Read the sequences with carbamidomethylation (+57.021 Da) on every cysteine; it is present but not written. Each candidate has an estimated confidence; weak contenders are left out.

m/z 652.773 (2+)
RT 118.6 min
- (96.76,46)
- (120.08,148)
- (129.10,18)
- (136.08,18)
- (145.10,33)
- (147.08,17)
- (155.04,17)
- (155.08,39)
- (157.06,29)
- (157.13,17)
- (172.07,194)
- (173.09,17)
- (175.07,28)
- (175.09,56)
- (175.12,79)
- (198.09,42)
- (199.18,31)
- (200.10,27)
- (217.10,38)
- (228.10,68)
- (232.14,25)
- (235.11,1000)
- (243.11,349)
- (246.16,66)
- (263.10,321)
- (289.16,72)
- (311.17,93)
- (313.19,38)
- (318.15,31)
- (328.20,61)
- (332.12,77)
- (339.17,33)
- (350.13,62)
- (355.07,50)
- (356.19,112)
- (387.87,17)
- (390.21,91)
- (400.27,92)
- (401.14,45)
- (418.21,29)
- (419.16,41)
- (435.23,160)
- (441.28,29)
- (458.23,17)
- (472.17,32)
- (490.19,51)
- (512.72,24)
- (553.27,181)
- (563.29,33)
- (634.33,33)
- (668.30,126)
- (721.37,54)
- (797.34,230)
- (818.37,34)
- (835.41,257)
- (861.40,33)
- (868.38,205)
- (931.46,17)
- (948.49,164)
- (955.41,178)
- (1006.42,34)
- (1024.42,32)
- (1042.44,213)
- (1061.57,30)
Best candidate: DFSSAEDYTGGR 0.99
Mods: none; Molecular formula: C54H77N15O23; Monoisotopic mass: 1303.5317 Da; Protein: protein disulfide-isomerase (TRIADDRAFT_50999, B3SA60); Measured neutral mass: 1303.531 Da; Stretches of unproven order: D1-F2
Ions assigned:
235.11,a2
263.10,b2
797.34,y7
1042.44,y10
868.38,y8
553.27,y5
955.41,y9
120.08,imm. F
668.30,y6
390.21,y4
175.12,y1
332.12,b3-H2O
289.16,y3
350.13,b3
490.19,b5-H2O
419.16,b4-H2O
1024.42,y10-H2O
157.06,int SS-H2O
175.07,int SS
232.14,y2
136.08,imm. Y
147.08,int SS-CO
Likely co-fragmented peptide: GNALINSAQPYR, charge 2, m/z 652.34; its peaks: b2 172.07, b3 243.11, b4 356.19, y3 435.23, y4 563.29, y5 634.33, y6 721.37, y7 835.41, y8 948.49, y9 1061.57

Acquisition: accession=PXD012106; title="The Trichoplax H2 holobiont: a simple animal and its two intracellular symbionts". The sample comes from Trichoplax sp. H2. The sample: material: whole animals. Protease used: trypsin. The instrument in this experiment was Q Exactive; ions were fragmented by HCD.